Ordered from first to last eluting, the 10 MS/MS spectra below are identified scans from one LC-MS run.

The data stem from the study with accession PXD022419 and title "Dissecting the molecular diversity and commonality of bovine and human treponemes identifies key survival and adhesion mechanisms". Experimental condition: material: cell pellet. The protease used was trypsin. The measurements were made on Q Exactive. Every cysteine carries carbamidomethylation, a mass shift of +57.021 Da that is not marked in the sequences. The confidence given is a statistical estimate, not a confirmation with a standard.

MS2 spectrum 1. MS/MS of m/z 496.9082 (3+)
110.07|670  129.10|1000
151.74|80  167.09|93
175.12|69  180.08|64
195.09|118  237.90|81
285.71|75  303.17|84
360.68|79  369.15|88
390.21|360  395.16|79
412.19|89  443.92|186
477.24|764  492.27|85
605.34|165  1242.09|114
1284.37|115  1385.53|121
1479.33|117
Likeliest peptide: SSGHAELSDKSGASR
Estimated probability: 0.90
Formula: C58H97N21O25
Theoretical neutral mass: 1487.6964 Da
Explained intensity: 53%
Backbone bonds with an ion: 5 of 14
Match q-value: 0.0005
Residues the ladder does not order: S1-H4, A5-D9, G12-S14
Fragment matches:
110.07|670 [H immonium]  129.10|1000 [unassigned]
151.74|80 [unassigned]  167.09|93 [GH-CO internal]
175.12|69 [y1]  180.08|64 [unassigned]
195.09|118 [GH internal]  237.90|81 [unassigned]
285.71|75 [unassigned]  303.17|84 [y6(2+)]
360.68|79 [unassigned]  369.15|88 [b4]
390.21|360 [y4]  395.16|79 [GHAE internal]
412.19|89 [unassigned]  443.92|186 [unassigned]
477.24|764 [y5]  492.27|85 [unassigned]
605.34|165 [y6]  1242.09|114 [unassigned]
1284.37|115 [unassigned]  1385.53|121 [unassigned]
1479.33|117 [unassigned]

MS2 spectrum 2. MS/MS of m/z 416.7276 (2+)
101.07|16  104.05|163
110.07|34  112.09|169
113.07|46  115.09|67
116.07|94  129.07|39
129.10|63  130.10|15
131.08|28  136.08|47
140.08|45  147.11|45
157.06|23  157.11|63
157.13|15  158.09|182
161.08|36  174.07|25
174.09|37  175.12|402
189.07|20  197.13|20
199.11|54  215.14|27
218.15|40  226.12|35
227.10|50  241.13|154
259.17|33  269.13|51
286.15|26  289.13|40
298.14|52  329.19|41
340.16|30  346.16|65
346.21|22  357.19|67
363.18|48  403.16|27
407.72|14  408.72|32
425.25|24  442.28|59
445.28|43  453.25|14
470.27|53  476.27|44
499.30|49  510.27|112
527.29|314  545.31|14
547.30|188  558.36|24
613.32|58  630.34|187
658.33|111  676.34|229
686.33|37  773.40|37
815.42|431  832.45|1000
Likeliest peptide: REALGMR
Estimated probability: 0.99
Formula: C33H61N13O10S
Theoretical neutral mass: 831.4385 Da
Explained intensity: 65%
Backbone bonds with an ion: 6 of 6
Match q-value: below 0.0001
Residues the ladder does not order: none
Fragment matches:
101.07|16 [unassigned]  104.05|163 [M immonium]
110.07|34 [unassigned]  112.09|169 [R-NH3 immonium]
113.07|46 [unassigned]  115.09|67 [unassigned]
116.07|94 [unassigned]  129.07|39 [unassigned]
129.10|63 [unassigned]  130.10|15 [unassigned]
131.08|28 [unassigned]  136.08|47 [unassigned]
140.08|45 [unassigned]  147.11|45 [unassigned]
157.06|23 [unassigned]  157.11|63 [y1-H2O]
157.13|15 [unassigned]  158.09|182 [y1-NH3]
161.08|36 [unassigned]  174.07|25 [unassigned]
174.09|37 [unassigned]  175.12|402 [y1]
189.07|20 [unassigned]  197.13|20 [unassigned]
199.11|54 [unassigned]  215.14|27 [unassigned]
218.15|40 [unassigned]  226.12|35 [unassigned]
227.10|50 [unassigned]  241.13|154 [unassigned]
259.17|33 [unassigned]  269.13|51 [b2-NH3]
286.15|26 [b2]  289.13|40 [y2-NH3]
298.14|52 [unassigned]  329.19|41 [unassigned]
340.16|30 [b3-NH3]  346.16|65 [y3-NH3]
346.21|22 [unassigned]  357.19|67 [b3]
363.18|48 [y3]  403.16|27 [unassigned]
407.72|14 [precursor-H2O(2+)]  408.72|32 [unassigned]
425.25|24 [unassigned]  442.28|59 [a4]
445.28|43 [unassigned]  453.25|14 [b4-NH3]
470.27|53 [b4]  476.27|44 [y4]
499.30|49 [a5]  510.27|112 [b5-NH3]
527.29|314 [b5]  545.31|14 [unassigned]
547.30|188 [y5]  558.36|24 [unassigned]
613.32|58 [unassigned]  630.34|187 [a6]
658.33|111 [b6]  676.34|229 [y6]
686.33|37 [unassigned]  773.40|37 [unassigned]
815.42|431 [unassigned]  832.45|1000 [precursor]

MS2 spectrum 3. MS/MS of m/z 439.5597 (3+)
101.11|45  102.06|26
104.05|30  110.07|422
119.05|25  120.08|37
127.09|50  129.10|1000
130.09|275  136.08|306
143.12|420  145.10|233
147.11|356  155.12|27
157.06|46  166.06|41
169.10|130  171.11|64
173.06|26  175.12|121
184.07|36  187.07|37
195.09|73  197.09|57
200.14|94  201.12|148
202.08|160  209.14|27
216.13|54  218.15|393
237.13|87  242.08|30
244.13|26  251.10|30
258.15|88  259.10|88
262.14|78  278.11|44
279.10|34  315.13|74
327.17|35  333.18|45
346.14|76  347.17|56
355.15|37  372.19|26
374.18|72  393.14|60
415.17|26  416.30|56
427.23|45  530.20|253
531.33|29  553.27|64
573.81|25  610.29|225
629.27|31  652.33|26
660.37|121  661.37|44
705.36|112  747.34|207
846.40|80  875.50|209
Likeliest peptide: VNSGIVHGGYDAK
Estimated probability: 0.99
Formula: C57H89N17O19
Theoretical neutral mass: 1315.6521 Da
Explained intensity: 56%
Backbone bonds with an ion: 7 of 12
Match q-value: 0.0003
Residues the ladder does not order: V1-I5, G9-Y10
Fragment matches:
101.11|45 [K immonium]  102.06|26 [unassigned]
104.05|30 [unassigned]  110.07|422 [H immonium]
119.05|25 [unassigned]  120.08|37 [unassigned]
127.09|50 [unassigned]  129.10|1000 [y1-H2O]
130.09|275 [y1-NH3]  136.08|306 [Y immonium]
143.12|420 [unassigned]  145.10|233 [unassigned]
147.11|356 [y1]  155.12|27 [unassigned]
157.06|46 [unassigned]  166.06|41 [unassigned]
169.10|130 [unassigned]  171.11|64 [unassigned]
173.06|26 [unassigned]  175.12|121 [unassigned]
184.07|36 [unassigned]  187.07|37 [unassigned]
195.09|73 [unassigned]  197.09|57 [b2-NH3]
200.14|94 [y2-H2O]  201.12|148 [y2-NH3]
202.08|160 [unassigned]  209.14|27 [unassigned]
216.13|54 [unassigned]  218.15|393 [y2]
237.13|87 [unassigned]  242.08|30 [unassigned]
244.13|26 [unassigned]  251.10|30 [unassigned]
258.15|88 [SGI internal]  259.10|88 [NSG internal]
262.14|78 [unassigned]  278.11|44 [GGY internal]
279.10|34 [unassigned]  315.13|74 [unassigned]
327.17|35 [unassigned]  333.18|45 [y3]
346.14|76 [unassigned]  347.17|56 [unassigned]
355.15|37 [unassigned]  372.19|26 [NSGI internal]
374.18|72 [y7(2+)]  393.14|60 [GGYD internal]
415.17|26 [HGGY internal]  416.30|56 [unassigned]
427.23|45 [unassigned]  530.20|253 [unassigned]
531.33|29 [unassigned]  553.27|64 [y5]
573.81|25 [unassigned]  610.29|225 [y6]
629.27|31 [unassigned]  652.33|26 [unassigned]
660.37|121 [unassigned]  661.37|44 [unassigned]
705.36|112 [unassigned]  747.34|207 [y7]
846.40|80 [y8]  875.50|209 [unassigned]

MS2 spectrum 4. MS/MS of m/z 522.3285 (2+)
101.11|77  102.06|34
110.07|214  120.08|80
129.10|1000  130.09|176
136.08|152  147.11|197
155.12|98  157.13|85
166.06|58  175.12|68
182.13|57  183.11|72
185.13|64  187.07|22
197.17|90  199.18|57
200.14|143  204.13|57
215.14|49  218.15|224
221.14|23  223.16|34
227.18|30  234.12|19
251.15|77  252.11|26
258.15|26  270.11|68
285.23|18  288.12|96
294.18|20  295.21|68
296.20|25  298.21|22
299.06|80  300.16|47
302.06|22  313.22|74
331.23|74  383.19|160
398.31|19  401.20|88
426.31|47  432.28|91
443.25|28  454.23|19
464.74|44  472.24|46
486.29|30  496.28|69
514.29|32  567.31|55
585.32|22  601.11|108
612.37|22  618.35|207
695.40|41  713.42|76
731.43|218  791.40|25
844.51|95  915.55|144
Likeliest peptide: KAIIGETIAK
Estimated probability: 0.99
Formula: C47H86N12O14
Theoretical neutral mass: 1042.6386 Da
Explained intensity: 63%
Backbone bonds with an ion: 8 of 9
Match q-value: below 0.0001
Residues the ladder does not order: G5-E6
Fragment matches:
101.11|77 [a1]  102.06|34 [E immonium]
110.07|214 [unassigned]  120.08|80 [unassigned]
129.10|1000 [y1-H2O]  130.09|176 [y1-NH3]
136.08|152 [unassigned]  147.11|197 [y1]
155.12|98 [unassigned]  157.13|85 [unassigned]
166.06|58 [unassigned]  175.12|68 [unassigned]
182.13|57 [b2-H2O]  183.11|72 [b2-NH3]
185.13|64 [unassigned]  187.07|22 [unassigned]
197.17|90 [unassigned]  199.18|57 [unassigned]
200.14|143 [b2]  204.13|57 [unassigned]
215.14|49 [unassigned]  218.15|224 [y2]
221.14|23 [unassigned]  223.16|34 [unassigned]
227.18|30 [unassigned]  234.12|19 [unassigned]
251.15|77 [unassigned]  252.11|26 [unassigned]
258.15|26 [unassigned]  270.11|68 [GET-H2O internal]
285.23|18 [a3]  288.12|96 [GET internal]
294.18|20 [unassigned]  295.21|68 [b3-H2O]
296.20|25 [b3-NH3]  298.21|22 [AII internal]
299.06|80 [unassigned]  300.16|47 [IGE internal]
302.06|22 [unassigned]  313.22|74 [b3]
331.23|74 [y3]  383.19|160 [unassigned]
398.31|19 [a4]  401.20|88 [IGET internal]
426.31|47 [b4]  432.28|91 [y4]
443.25|28 [unassigned]  454.23|19 [unassigned]
464.74|44 [unassigned]  472.24|46 [unassigned]
486.29|30 [unassigned]  496.28|69 [unassigned]
514.29|32 [unassigned]  567.31|55 [unassigned]
585.32|22 [unassigned]  601.11|108 [unassigned]
612.37|22 [b6]  618.35|207 [y6]
695.40|41 [b7-H2O]  713.42|76 [b7]
731.43|218 [y7]  791.40|25 [unassigned]
844.51|95 [y8]  915.55|144 [y9]

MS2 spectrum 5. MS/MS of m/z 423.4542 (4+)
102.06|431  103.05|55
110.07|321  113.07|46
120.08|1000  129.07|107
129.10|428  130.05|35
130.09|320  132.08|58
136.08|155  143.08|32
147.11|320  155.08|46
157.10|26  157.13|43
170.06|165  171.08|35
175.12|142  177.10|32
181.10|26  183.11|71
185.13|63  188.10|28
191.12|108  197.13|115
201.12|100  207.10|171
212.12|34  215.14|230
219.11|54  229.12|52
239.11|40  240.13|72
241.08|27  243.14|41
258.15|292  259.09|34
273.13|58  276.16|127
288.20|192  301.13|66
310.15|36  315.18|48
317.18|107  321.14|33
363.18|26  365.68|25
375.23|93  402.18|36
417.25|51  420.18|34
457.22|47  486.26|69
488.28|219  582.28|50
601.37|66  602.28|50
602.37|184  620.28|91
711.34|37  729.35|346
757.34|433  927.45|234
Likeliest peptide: FATHYHIGMEEVEK
Estimated probability: 0.99
Formula: C76H111N19O23S
Theoretical neutral mass: 1689.7821 Da
Explained intensity: 66%
Backbone bonds with an ion: 8 of 13
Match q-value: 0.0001
Residues the ladder does not order: F1-A2, T3-H4, I7-G8, M9-E11
Fragment matches:
102.06|431 [E immonium]  103.05|55 [unassigned]
110.07|321 [H immonium]  113.07|46 [unassigned]
120.08|1000 [F immonium]  129.07|107 [unassigned]
129.10|428 [y1-H2O]  130.05|35 [unassigned]
130.09|320 [y1-NH3]  132.08|58 [unassigned]
136.08|155 [Y immonium]  143.08|32 [unassigned]
147.11|320 [y1]  155.08|46 [unassigned]
157.10|26 [unassigned]  157.13|43 [unassigned]
170.06|165 [unassigned]  171.08|35 [unassigned]
175.12|142 [unassigned]  177.10|32 [unassigned]
181.10|26 [unassigned]  183.11|71 [unassigned]
185.13|63 [unassigned]  188.10|28 [unassigned]
191.12|108 [a2]  197.13|115 [unassigned]
201.12|100 [EV-CO internal]  207.10|171 [unassigned]
212.12|34 [unassigned]  215.14|230 [unassigned]
219.11|54 [b2]  229.12|52 [EV internal]
239.11|40 [TH internal]  240.13|72 [unassigned]
241.08|27 [EE-H2O internal]  243.14|41 [unassigned]
258.15|292 [y2-H2O]  259.09|34 [EE internal]
273.13|58 [HY-CO internal]  276.16|127 [y2]
288.20|192 [unassigned]  301.13|66 [HY internal]
310.15|36 [ATH internal]  315.18|48 [unassigned]
317.18|107 [unassigned]  321.14|33 [unassigned]
363.18|26 [unassigned]  365.68|25 [unassigned]
375.23|93 [y3]  402.18|36 [THY internal]
417.25|51 [unassigned]  420.18|34 [unassigned]
457.22|47 [b4]  486.26|69 [y4-H2O]
488.28|219 [unassigned]  582.28|50 [unassigned]
601.37|66 [unassigned]  602.28|50 [b5-H2O]
602.37|184 [unassigned]  620.28|91 [b5]
711.34|37 [unassigned]  729.35|346 [a6]
757.34|433 [b6]  927.45|234 [b8]

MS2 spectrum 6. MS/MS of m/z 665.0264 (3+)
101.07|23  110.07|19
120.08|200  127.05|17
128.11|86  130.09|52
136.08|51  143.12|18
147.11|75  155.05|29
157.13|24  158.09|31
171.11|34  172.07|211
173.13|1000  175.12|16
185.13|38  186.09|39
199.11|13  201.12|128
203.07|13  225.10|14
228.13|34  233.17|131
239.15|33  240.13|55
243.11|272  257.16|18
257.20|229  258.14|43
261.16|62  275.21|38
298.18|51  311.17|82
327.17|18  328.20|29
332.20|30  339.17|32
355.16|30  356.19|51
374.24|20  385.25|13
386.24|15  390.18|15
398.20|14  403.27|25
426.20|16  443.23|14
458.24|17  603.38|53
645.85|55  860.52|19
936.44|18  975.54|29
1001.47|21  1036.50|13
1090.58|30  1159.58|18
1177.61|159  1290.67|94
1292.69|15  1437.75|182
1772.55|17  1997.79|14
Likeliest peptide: SIGNAIFLSDDEKTVQKK
Estimated probability: 0.99
Formula: C87H145N23O30
Theoretical neutral mass: 1992.0528 Da
Explained intensity: 84%
Backbone bonds with an ion: 13 of 17
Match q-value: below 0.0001
Residues the ladder does not order: S1-I2, N4-A5, E12-K13, T14-V15
Fragment matches:
101.07|23 [Q immonium]  110.07|19 [unassigned]
120.08|200 [F immonium]  127.05|17 [unassigned]
128.11|86 [unassigned]  130.09|52 [y1-NH3]
136.08|51 [unassigned]  143.12|18 [IG-CO internal]
147.11|75 [y1]  155.05|29 [unassigned]
157.13|24 [AI-CO internal]  158.09|31 [NA-CO internal]
171.11|34 [IG internal]  172.07|211 [GN internal]
173.13|1000 [a2]  175.12|16 [unassigned]
185.13|38 [AI internal]  186.09|39 [NA internal]
199.11|13 [unassigned]  201.12|128 [b2]
203.07|13 [SD internal]  225.10|14 [unassigned]
228.13|34 [VQ internal]  233.17|131 [IF-CO internal]
239.15|33 [unassigned]  240.13|55 [b3-H2O]
243.11|272 [GNA internal]  257.16|18 [QK internal]
257.20|229 [y2-H2O]  258.14|43 [b3]
261.16|62 [IF internal]  275.21|38 [y2]
298.18|51 [unassigned]  311.17|82 [unassigned]
327.17|18 [unassigned]  328.20|29 [unassigned]
332.20|30 [AIF internal]  339.17|32 [unassigned]
355.16|30 [b4-NH3]  356.19|51 [IGNA internal]
374.24|20 [unassigned]  385.25|13 [y3-H2O]
386.24|15 [y3-NH3]  390.18|15 [unassigned]
398.20|14 [unassigned]  403.27|25 [y3]
426.20|16 [b5-NH3]  443.23|14 [b5]
458.24|17 [unassigned]  603.38|53 [y5]
645.85|55 [y11(2+)]  860.52|19 [y7]
936.44|18 [unassigned]  975.54|29 [y8]
1001.47|21 [unassigned]  1036.50|13 [unassigned]
1090.58|30 [y9]  1159.58|18 [unassigned]
1177.61|159 [y10]  1290.67|94 [y11]
1292.69|15 [unassigned]  1437.75|182 [y12]
1772.55|17 [unassigned]  1997.79|14 [unassigned]

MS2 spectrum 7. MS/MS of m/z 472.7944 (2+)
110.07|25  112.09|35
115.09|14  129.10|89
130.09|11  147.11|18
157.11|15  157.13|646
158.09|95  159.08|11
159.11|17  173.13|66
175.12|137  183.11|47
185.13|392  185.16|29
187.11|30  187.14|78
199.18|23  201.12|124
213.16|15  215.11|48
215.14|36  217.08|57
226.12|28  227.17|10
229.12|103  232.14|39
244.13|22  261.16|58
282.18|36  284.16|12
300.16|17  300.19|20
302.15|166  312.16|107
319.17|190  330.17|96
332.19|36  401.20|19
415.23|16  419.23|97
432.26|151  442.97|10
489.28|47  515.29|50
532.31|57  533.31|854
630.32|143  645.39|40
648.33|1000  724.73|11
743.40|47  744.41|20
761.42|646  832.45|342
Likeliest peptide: LSVLISANK
Estimated probability: 0.90
Formula: C42H77N11O13
Theoretical neutral mass: 943.5702 Da
Explained intensity: 11%
Backbone bonds with an ion: 7 of 8
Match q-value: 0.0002
Residues the ladder does not order: L1-S2
Fragment matches:
110.07|25 [unassigned]  112.09|35 [unassigned]
115.09|14 [unassigned]  129.10|89 [y1-H2O]
130.09|11 [y1-NH3]  147.11|18 [y1]
157.11|15 [unassigned]  157.13|646 [unassigned]
158.09|95 [unassigned]  159.08|11 [unassigned]
159.11|17 [unassigned]  173.13|66 [a2]
175.12|137 [unassigned]  183.11|47 [b2-H2O]
185.13|392 [unassigned]  185.16|29 [unassigned]
187.11|30 [unassigned]  187.14|78 [unassigned]
199.18|23 [unassigned]  201.12|124 [b2]
213.16|15 [unassigned]  215.11|48 [unassigned]
215.14|36 [unassigned]  217.08|57 [unassigned]
226.12|28 [unassigned]  227.17|10 [unassigned]
229.12|103 [unassigned]  232.14|39 [unassigned]
244.13|22 [y2-NH3]  261.16|58 [y2]
282.18|36 [b3-H2O]  284.16|12 [unassigned]
300.16|17 [unassigned]  300.19|20 [b3]
302.15|166 [unassigned]  312.16|107 [unassigned]
319.17|190 [unassigned]  330.17|96 [unassigned]
332.19|36 [y3]  401.20|19 [unassigned]
415.23|16 [unassigned]  419.23|97 [y4]
432.26|151 [unassigned]  442.97|10 [unassigned]
489.28|47 [unassigned]  515.29|50 [unassigned]
532.31|57 [y5]  533.31|854 [unassigned]
630.32|143 [unassigned]  645.39|40 [y6]
648.33|1000 [unassigned]  724.73|11 [unassigned]
743.40|47 [unassigned]  744.41|20 [unassigned]
761.42|646 [unassigned]  832.45|342 [unassigned]
Probable co-eluting peptide: LAIDTISGR, 2+, precursor 473.27. Ions: y1 (175.12), b2 (185.13), y2 (232.14), y3 (319.17), y4 (432.26), y5 (533.31), y6 (648.33), y7 (761.42), y8 (832.45)

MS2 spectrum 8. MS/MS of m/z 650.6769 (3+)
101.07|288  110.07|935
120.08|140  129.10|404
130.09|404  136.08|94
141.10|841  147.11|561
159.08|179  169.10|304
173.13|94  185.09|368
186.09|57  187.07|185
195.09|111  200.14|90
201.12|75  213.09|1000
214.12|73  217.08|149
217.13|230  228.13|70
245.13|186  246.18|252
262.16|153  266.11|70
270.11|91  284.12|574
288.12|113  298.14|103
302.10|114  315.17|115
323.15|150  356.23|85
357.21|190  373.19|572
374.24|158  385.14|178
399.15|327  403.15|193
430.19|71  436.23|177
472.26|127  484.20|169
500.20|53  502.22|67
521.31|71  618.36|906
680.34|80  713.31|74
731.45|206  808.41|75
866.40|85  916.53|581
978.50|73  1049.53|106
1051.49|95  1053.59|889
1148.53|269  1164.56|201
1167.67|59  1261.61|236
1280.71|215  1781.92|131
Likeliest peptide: APDADTVNIHGQLPFQVK
Estimated probability: 0.99
Formula: C87H136N24O27
Theoretical neutral mass: 1949.0007 Da
Explained intensity: 86%
Backbone bonds with an ion: 11 of 17
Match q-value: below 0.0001
Residues the ladder does not order: A1-P2, A4-V7, N8-I9, G11-Q12
Fragment matches:
101.07|288 [Q immonium]  110.07|935 [H immonium]
120.08|140 [F immonium]  129.10|404 [y1-H2O]
130.09|404 [y1-NH3]  136.08|94 [unassigned]
141.10|841 [a2]  147.11|561 [y1]
159.08|179 [DA-CO internal]  169.10|304 [b2]
173.13|94 [TV-CO internal]  185.09|368 [PD-CO internal]
186.09|57 [GQ internal]  187.07|185 [DA internal]
195.09|111 [HG internal]  200.14|90 [NI-CO internal]
201.12|75 [TV internal]  213.09|1000 [PD internal]
214.12|73 [VN internal]  217.08|149 [DT internal]
217.13|230 [PF-CO internal]  228.13|70 [NI internal]
245.13|186 [PF internal]  246.18|252 [y2]
262.16|153 [unassigned]  266.11|70 [b3-H2O]
270.11|91 [ADT-H2O internal]  284.12|574 [b3]
288.12|113 [ADT internal]  298.14|103 [unassigned]
302.10|114 [DAD internal]  315.17|115 [TVN internal]
323.15|150 [HGQ internal]  356.23|85 [y3-H2O]
357.21|190 [y3-NH3]  373.19|572 [PFQ internal]
374.24|158 [y3]  385.14|178 [unassigned]
399.15|327 [PDAD internal]  403.15|193 [DADT internal]
430.19|71 [DTVN internal]  436.23|177 [IHGQ internal]
472.26|127 [PFQV internal]  484.20|169 [unassigned]
500.20|53 [PDADT internal]  502.22|67 [unassigned]
521.31|71 [y4]  618.36|906 [y5]
680.34|80 [unassigned]  713.31|74 [unassigned]
731.45|206 [y6]  808.41|75 [unassigned]
866.40|85 [unassigned]  916.53|581 [y8]
978.50|73 [unassigned]  1049.53|106 [unassigned]
1051.49|95 [unassigned]  1053.59|889 [y9]
1148.53|269 [unassigned]  1164.56|201 [unassigned]
1167.67|59 [unassigned]  1261.61|236 [unassigned]
1280.71|215 [y11]  1781.92|131 [y16]

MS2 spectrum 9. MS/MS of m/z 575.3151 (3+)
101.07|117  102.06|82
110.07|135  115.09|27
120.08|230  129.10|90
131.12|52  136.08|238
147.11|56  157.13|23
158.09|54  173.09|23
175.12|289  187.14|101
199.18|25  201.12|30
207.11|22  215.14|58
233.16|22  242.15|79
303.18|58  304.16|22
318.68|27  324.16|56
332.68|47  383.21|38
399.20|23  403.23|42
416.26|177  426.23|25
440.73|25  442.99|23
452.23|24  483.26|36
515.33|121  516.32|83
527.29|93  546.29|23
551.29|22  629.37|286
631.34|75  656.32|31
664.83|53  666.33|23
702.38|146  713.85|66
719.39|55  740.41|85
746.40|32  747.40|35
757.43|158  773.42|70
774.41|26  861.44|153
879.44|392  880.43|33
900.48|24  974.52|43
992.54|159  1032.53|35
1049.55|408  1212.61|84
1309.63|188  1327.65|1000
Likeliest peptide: TLAQTPPELAADIVER
Estimated probability: 0.99
Formula: C75H126N20O26
Theoretical neutral mass: 1722.9152 Da
Explained intensity: 18%
Backbone bonds with an ion: 8 of 15
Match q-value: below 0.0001
Residues the ladder does not order: T1-L2, A3-L9
Fragment matches:
101.07|117 [Q immonium]  102.06|82 [E immonium]
110.07|135 [unassigned]  115.09|27 [unassigned]
120.08|230 [unassigned]  129.10|90 [unassigned]
131.12|52 [unassigned]  136.08|238 [unassigned]
147.11|56 [unassigned]  157.13|23 [unassigned]
158.09|54 [y1-NH3]  173.09|23 [unassigned]
175.12|289 [y1]  187.14|101 [a2]
199.18|25 [unassigned]  201.12|30 [unassigned]
207.11|22 [unassigned]  215.14|58 [b2]
233.16|22 [unassigned]  242.15|79 [unassigned]
303.18|58 [unassigned]  304.16|22 [y2]
318.68|27 [unassigned]  324.16|56 [unassigned]
332.68|47 [unassigned]  383.21|38 [unassigned]
399.20|23 [unassigned]  403.23|42 [y3]
416.26|177 [unassigned]  426.23|25 [unassigned]
440.73|25 [unassigned]  442.99|23 [unassigned]
452.23|24 [unassigned]  483.26|36 [unassigned]
515.33|121 [unassigned]  516.32|83 [y4]
527.29|93 [unassigned]  546.29|23 [unassigned]
551.29|22 [unassigned]  629.37|286 [unassigned]
631.34|75 [y5]  656.32|31 [unassigned]
664.83|53 [unassigned]  666.33|23 [unassigned]
702.38|146 [y6]  713.85|66 [unassigned]
719.39|55 [unassigned]  740.41|85 [unassigned]
746.40|32 [y14-H2O(2+)]  747.40|35 [unassigned]
757.43|158 [unassigned]  773.42|70 [y7]
774.41|26 [unassigned]  861.44|153 [unassigned]
879.44|392 [unassigned]  880.43|33 [unassigned]
900.48|24 [unassigned]  974.52|43 [unassigned]
992.54|159 [unassigned]  1032.53|35 [unassigned]
1049.55|408 [unassigned]  1212.61|84 [unassigned]
1309.63|188 [unassigned]  1327.65|1000 [unassigned]

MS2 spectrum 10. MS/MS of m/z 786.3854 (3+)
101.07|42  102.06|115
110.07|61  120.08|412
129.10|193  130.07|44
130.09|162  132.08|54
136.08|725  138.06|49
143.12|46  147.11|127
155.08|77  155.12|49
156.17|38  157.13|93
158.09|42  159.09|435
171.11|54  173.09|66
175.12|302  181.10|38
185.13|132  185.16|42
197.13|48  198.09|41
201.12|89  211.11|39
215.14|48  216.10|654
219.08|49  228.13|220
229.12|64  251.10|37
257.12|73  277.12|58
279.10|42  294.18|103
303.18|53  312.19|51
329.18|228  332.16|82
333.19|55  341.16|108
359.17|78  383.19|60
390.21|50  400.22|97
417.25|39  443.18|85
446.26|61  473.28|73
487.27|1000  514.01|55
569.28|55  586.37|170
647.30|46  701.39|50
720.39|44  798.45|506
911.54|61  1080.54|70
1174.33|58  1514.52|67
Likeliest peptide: EVLNMLIGEYDYDTDIAVQR
Estimated probability: 0.90
Formula: C103H161N25O36S
Theoretical neutral mass: 2356.1257 Da
Explained intensity: 24%
Backbone bonds with an ion: 7 of 19
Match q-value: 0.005
Residues the ladder does not order: E1-V2, L3-D11, Y12-T14, A17-V18
Fragment matches:
101.07|42 [Q immonium]  102.06|115 [a1]
110.07|61 [unassigned]  120.08|412 [unassigned]
129.10|193 [unassigned]  130.07|44 [unassigned]
130.09|162 [unassigned]  132.08|54 [unassigned]
136.08|725 [Y immonium]  138.06|49 [unassigned]
143.12|46 [unassigned]  147.11|127 [unassigned]
155.08|77 [unassigned]  155.12|49 [unassigned]
156.17|38 [unassigned]  157.13|93 [unassigned]
158.09|42 [y1-NH3]  159.09|435 [unassigned]
171.11|54 [unassigned]  173.09|66 [unassigned]
175.12|302 [y1]  181.10|38 [unassigned]
185.13|132 [unassigned]  185.16|42 [unassigned]
197.13|48 [unassigned]  198.09|41 [unassigned]
201.12|89 [a2]  211.11|39 [b2-H2O]
215.14|48 [unassigned]  216.10|654 [unassigned]
219.08|49 [unassigned]  228.13|220 [unassigned]
229.12|64 [b2]  251.10|37 [unassigned]
257.12|73 [unassigned]  277.12|58 [unassigned]
279.10|42 [unassigned]  294.18|103 [unassigned]
303.18|53 [y2]  312.19|51 [unassigned]
329.18|228 [unassigned]  332.16|82 [unassigned]
333.19|55 [unassigned]  341.16|108 [unassigned]
359.17|78 [LNM internal]  383.19|60 [unassigned]
390.21|50 [unassigned]  400.22|97 [unassigned]
417.25|39 [unassigned]  443.18|85 [unassigned]
446.26|61 [unassigned]  473.28|73 [y4]
487.27|1000 [unassigned]  514.01|55 [unassigned]
569.28|55 [b5-H2O]  586.37|170 [y5]
647.30|46 [unassigned]  701.39|50 [y6]
720.39|44 [unassigned]  798.45|506 [unassigned]
911.54|61 [unassigned]  1080.54|70 [y9]
1174.33|58 [unassigned]  1514.52|67 [unassigned]
Probable co-eluting peptide: TNLAM[+15.9949]LIPTLPGWK, 2+, precursor 785.94. Ions: y1 (147.11), b2 (216.10), b3 (329.18), y2 (333.19), y3 (390.21), b4 (400.22), y4 (487.27), y7 (798.45), y8 (911.54)